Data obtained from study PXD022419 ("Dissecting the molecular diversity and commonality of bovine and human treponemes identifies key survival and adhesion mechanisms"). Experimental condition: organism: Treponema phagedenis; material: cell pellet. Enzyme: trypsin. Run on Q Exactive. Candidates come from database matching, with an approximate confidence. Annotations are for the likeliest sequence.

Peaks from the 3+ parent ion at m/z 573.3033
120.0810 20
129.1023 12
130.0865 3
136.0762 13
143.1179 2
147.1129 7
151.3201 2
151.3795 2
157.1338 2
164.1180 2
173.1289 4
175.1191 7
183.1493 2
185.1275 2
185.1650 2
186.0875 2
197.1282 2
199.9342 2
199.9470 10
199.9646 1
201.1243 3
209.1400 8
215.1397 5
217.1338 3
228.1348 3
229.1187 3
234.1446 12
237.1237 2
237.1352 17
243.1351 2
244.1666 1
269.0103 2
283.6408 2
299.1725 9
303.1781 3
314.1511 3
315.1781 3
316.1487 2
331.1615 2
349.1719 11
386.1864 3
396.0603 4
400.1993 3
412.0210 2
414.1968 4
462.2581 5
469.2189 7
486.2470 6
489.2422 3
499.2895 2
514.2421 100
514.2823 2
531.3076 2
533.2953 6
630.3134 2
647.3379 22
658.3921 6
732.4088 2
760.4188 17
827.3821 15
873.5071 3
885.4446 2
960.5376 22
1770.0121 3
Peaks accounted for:
ion	m/z
y1 +K	147.1129
y2 +S	234.1446
y3 +D	349.1719
y4 +L	462.2581
y5 +A	533.2953
y6 +N	647.3379
y7 +L	760.4188
y8 +L	873.5071
y9 +S	960.5376
b2 +HV	237.1352
b3 +Y	400.1993
b4 +N	514.2421
y1-H2O	129.1023
y1-NH3	130.0865
y3-H2O	331.1615
y6-NH3	630.3134
b7-H2O	827.3821
b7-H2O^2	414.1968
a2	209.1400
a4	486.2470
internal AL-CO	157.1338
internal SL-CO	173.1289
internal AL	185.1275
internal NA	186.0875
internal SL	201.1243
internal LN	228.1348
internal LD	229.1187
internal LNA	299.1725
internal LDS	316.1487
imm(F)	120.0810
imm(Y)	136.0762
Best candidate: HVYNPFSLLNALDSK
Probability correct: 0.99
Chemical formula: C79H120N20O23; Precursor mass error: +2.6 ppm; Neutral mass: 1716.888 Da; Residues the ladder does not order: H1-V2, P5-F6